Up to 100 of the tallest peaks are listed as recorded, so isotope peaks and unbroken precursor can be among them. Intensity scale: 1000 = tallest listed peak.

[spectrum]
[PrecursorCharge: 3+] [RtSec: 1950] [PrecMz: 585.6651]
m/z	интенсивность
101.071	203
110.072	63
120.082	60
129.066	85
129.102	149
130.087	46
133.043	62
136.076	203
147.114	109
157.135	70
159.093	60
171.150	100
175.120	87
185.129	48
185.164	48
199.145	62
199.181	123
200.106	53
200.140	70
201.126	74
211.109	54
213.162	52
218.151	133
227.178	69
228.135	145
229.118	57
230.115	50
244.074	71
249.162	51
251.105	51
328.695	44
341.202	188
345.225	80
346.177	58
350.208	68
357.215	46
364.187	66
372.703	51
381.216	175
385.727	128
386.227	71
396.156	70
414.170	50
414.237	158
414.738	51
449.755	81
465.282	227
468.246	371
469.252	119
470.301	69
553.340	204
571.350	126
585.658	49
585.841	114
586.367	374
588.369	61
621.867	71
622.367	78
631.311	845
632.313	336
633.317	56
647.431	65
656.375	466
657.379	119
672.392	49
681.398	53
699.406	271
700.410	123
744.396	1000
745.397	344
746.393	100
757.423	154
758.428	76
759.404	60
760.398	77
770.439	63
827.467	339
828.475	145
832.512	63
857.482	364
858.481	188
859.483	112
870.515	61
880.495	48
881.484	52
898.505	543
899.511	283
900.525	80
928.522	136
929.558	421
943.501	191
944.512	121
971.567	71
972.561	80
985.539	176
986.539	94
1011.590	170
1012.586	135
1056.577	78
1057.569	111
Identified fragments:
744.40,y6
631.31,y5
898.51,b9
468.25,y4
857.48,y7
745.40,y6+i
827.47,b8
632.31,y5+i
899.51,b9+i
699.41,b6
553.34,b5-18
101.07,Imm-Q
136.08,Imm-Y
858.48,y7+i
341.20,b6-18(2+)
985.54,y9
381.22,y3
1011.59,b10
414.24,b8(2+)
129.10,y1-18
828.48,b8+i
928.52,y8
1012.59,b10+i
218.15,y2
385.73,b7(2+)
571.35,b5
700.41,b6+i
199.18,internal-IL-28
469.25,y4+i
859.48,y7+2i
147.11,y1
986.54,y9+i
129.07,internal-AG
449.76,b9(2+)
1056.58,y10
201.13,y2-17
386.23,b7(2+)+i
157.14,internal-AI-28
200.14,y2-18
396.16,internal-YSY-18
470.30,b4
227.18,internal-IL
350.21,b6(2+)
364.19,y3-17
770.44,b7
870.52,a9
229.12,internal-VE
633.32,y5+2i
211.11,internal-VE-18
681.40,b6-18
200.11,internal-QA
881.48,b9-17
251.11,internal-YS
414.74,b8(2+)+i
372.70,y6(2+)
230.12,internal-TQ
414.17,internal-YSY
185.13,internal-AI
880.50,b9-18
130.09,y1-17
357.22,b3
ID: KVELTQAGAILYSYAK (0.99)
Theoretical neutral mass: 1753.9614 Da | Precursor mass error: +6.8 ppm | Bond coverage: 13 of 15 | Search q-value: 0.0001 | Order taken from the database: K1-E3

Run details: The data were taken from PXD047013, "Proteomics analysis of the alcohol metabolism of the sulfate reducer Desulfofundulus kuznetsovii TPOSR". The sample was sourced from Desulfofundulus sp. TPOSR. Conditions of this sample: strain: TPOSR (DSM 110707); genome: GCF_011393055.1; material: cells; treatment: lactate (20 mM) as electron donor; time: mid-exponential phase. The peptides result from digestion with trypsin. Run on Orbitrap Exploris 480, fragmented with HCD.